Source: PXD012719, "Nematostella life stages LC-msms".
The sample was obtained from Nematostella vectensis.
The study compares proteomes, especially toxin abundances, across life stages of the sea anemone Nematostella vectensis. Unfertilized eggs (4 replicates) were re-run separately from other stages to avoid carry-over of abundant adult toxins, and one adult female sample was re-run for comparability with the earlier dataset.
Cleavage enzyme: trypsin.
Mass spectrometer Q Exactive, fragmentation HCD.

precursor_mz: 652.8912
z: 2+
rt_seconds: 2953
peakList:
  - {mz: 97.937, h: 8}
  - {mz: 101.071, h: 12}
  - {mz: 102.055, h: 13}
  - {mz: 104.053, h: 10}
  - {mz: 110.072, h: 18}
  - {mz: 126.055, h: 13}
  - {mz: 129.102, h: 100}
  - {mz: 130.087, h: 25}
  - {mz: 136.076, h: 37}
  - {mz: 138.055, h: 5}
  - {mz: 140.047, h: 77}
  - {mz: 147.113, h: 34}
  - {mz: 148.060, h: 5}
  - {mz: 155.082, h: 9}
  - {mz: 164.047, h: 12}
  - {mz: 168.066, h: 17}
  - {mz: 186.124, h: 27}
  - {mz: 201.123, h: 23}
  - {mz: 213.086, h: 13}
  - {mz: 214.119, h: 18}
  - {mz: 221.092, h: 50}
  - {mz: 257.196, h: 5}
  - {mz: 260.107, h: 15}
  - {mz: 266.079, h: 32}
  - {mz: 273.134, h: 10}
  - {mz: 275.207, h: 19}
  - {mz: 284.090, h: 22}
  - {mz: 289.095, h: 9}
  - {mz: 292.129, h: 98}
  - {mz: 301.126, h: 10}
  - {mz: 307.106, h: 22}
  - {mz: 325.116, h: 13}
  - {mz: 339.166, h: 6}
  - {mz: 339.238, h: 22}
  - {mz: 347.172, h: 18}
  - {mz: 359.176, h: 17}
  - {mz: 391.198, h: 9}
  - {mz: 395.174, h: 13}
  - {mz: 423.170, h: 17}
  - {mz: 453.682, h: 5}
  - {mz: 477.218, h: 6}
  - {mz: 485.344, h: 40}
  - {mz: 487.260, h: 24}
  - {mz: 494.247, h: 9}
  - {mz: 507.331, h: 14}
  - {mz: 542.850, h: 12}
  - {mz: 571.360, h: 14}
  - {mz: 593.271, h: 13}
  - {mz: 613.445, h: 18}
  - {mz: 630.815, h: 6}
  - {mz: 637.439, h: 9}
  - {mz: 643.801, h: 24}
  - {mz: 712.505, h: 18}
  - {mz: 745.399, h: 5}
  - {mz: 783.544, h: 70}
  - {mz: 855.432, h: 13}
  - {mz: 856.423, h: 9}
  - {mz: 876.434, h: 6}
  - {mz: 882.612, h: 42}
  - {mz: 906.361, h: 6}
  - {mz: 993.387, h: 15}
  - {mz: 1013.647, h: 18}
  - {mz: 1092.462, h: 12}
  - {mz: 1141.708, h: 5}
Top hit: YGAMVAVKPIKK
ID confidence: 99%
Modified residues: none
Error: -0.6 ppm
Intensity explained: 56%
Cleavages seen: 10 of 11
Taxon: Nematostella vectensis
Order not fixed by the main ion series: P9-I10
Fragment assignments: 104.053 imm(M) | 129.102 y(1)-H2O | 130.087 y(1)-NH3 | 136.076 imm(Y) | 147.113 y(1) | 221.092 b(2) | 257.196 y(2)-H2O | 260.107 internal-GAM | 275.207 y(2) | 292.129 b(3) | 339.238 internal-KPI | 359.176 internal-GAMV | 395.174 a(4) | 423.170 b(4) | 485.344 y(4) | 507.331 y(9)²⁺ | 542.850 y(10)²⁺ | 571.360 y(11)²⁺ | 593.271 b(6) | 613.445 y(5) | 712.505 y(6) | 783.544 y(7) | 882.612 y(8) | 1013.647 y(9) | 1141.708 y(11)